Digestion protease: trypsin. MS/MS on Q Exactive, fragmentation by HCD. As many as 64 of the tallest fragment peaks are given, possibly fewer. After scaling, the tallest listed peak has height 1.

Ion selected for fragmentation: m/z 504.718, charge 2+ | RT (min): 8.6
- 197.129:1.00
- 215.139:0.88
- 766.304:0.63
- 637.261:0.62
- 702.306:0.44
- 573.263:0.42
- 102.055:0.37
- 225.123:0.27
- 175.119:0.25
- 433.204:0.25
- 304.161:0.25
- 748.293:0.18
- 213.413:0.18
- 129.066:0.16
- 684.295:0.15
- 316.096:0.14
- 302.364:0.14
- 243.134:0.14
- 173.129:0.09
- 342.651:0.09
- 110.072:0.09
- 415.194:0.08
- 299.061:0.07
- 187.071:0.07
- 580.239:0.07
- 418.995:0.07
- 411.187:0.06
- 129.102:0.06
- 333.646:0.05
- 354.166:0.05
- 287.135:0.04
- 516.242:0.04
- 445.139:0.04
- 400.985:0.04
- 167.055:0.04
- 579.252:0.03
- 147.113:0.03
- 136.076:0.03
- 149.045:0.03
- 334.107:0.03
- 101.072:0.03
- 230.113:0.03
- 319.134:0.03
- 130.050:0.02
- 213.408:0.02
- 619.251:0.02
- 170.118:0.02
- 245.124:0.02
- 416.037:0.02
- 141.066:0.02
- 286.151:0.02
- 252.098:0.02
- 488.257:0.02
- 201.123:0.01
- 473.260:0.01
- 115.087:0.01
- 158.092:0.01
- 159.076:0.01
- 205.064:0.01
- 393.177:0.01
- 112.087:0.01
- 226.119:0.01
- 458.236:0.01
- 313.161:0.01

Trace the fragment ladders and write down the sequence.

The precursor appears at m/z 504.718 with charge 2+; its neutral mass is 1007.421 Da.

Starting from water plus a proton (19.018), the y series reads from the C-terminus:
y1 175.119: +156.101 = R
y2 304.161: +129.042 = E
y3 433.204: +129.043 = E
y4 580.239: +147.035 = M(+15.99)
y5 637.261: +57.022 = G
y6 766.304: +129.043 = E
Delta (MH+ - last y): 242.12 = a gap, perhaps E + L/I, or K + N

Sequence with mass gaps: <242.12>EGM(+15.99)EER.

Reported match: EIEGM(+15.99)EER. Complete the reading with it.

The gap of 242.12 is EI, calculated 242.127.
Peptide mass: 1007.423 Da (calculated).

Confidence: 99%
What each peak is:
- y1, 175.119
- y2, 304.161
- y3, 433.204
- y4, 580.239
- y5, 637.261
- y5++, 319.134
- y6, 766.304
- b2, 243.134
- y1-NH3, 158.092
- y2-H2O, 286.151
- y2-NH3, 287.135
- y3-H2O, 415.194
- y4-CH4SO, 516.242
- y5-CH4SO, 573.263
- y5-H2O, 619.251
- y6-CH4SO, 702.306
- y6-H2O, 748.293
- b2-H2O, 225.123
- b3-H2O, 354.166
- b4-H2O, 411.187
- a1, 102.055
- a2, 215.139
- internal EG-CO, 159.076
- internal EG, 187.071
- internal GM(+15.99), 205.064
- internal EGM(+15.99)-H2O, 316.096
- internal EGM(+15.99), 334.107
- imm R-NH3, 112.087